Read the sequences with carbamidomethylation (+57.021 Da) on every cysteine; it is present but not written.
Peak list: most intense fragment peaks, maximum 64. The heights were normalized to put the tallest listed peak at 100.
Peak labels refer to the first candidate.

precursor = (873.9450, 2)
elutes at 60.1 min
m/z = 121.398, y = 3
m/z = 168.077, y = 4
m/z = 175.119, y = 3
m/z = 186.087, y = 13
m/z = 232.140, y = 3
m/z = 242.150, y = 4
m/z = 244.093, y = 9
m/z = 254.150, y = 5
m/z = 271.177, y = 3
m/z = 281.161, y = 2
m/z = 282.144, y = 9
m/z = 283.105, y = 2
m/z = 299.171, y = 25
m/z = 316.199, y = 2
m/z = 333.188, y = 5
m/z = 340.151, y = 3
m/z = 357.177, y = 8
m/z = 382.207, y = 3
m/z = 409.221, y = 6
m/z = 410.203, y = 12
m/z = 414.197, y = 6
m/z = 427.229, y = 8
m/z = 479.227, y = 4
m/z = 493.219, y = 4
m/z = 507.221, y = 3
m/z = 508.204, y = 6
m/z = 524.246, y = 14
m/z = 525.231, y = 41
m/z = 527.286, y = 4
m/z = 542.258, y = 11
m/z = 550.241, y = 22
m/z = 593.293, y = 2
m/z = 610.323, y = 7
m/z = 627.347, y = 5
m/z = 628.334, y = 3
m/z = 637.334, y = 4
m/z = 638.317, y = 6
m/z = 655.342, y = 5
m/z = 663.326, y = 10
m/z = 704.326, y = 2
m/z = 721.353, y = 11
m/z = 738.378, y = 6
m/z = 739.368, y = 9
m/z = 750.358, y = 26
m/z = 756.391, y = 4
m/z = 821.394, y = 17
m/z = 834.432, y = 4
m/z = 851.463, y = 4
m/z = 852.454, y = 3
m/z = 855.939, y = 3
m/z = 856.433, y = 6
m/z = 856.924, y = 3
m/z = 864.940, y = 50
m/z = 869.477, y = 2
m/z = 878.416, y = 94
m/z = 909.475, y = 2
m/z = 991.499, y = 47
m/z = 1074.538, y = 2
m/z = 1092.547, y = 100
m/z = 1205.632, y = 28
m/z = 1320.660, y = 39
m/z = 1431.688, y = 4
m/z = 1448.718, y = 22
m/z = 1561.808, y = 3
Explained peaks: 175.12 y(1) | 232.14 y(2) | 333.19 y(3) | 493.22 y(4) | 550.24 y(5) | 663.33 y(6) | 750.36 y(7) | 821.39 y(8) | 878.42 y(9) | 991.50 y(10) | 1092.55 y(11) | 1205.63 y(12) | 1320.66 y(13) | 1448.72 y(14) | 1561.81 y(15) | 186.09 b(2) | 299.17 b(3) | 427.23 b(4) | 542.26 b(5) | 655.34 b(6) | 756.39 b(7) | 869.48 b(8) | 1074.54 y(11)-H2O | 1431.69 y(14)-NH3 | 168.08 b(2)-H2O | 281.16 b(3)-H2O | 282.14 b(3)-NH3 | 409.22 b(4)-H2O | 410.20 b(4)-NH3 | 524.25 b(5)-H2O | 525.23 b(5)-NH3 | 637.33 b(6)-H2O | 638.32 b(6)-NH3 | 738.38 b(7)-H2O | 739.37 b(7)-NH3 | 851.46 b(8)-H2O | 852.45 b(8)-NH3 | 909.48 b(9)-NH3 | 271.18 a(3) | 627.35 a(6) | 864.94 parent-H2O++ | 242.15 int. LQ | 244.09 int. QD | 357.18 int. LQD | 414.20 int. GLQD
Proposed peptide: QGLQDITLGASIGCTGR
Match probability: 0.99
Modifications: only the fixed ones; Share of listed intensity explained: 90%; Cleavages seen: 15 of 16; From protein: tripeptidyl-peptidase II (AO090011000235, Q2U0Z5); Protein positions: 539-555; Protein's organism: Aspergillus oryzae

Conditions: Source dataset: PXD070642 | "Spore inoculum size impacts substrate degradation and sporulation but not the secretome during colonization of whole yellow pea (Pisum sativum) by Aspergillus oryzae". Species in the dataset: Lathyrus oleraceus and Aspergillus oryzae RIB40. Sample conditions: material: aqueous extract of colonized pea; time: 7 days; medium: whole yellow pea (solid-state fermentation). The digest was prepared with trypsin. Run on Orbitrap Exploris 480.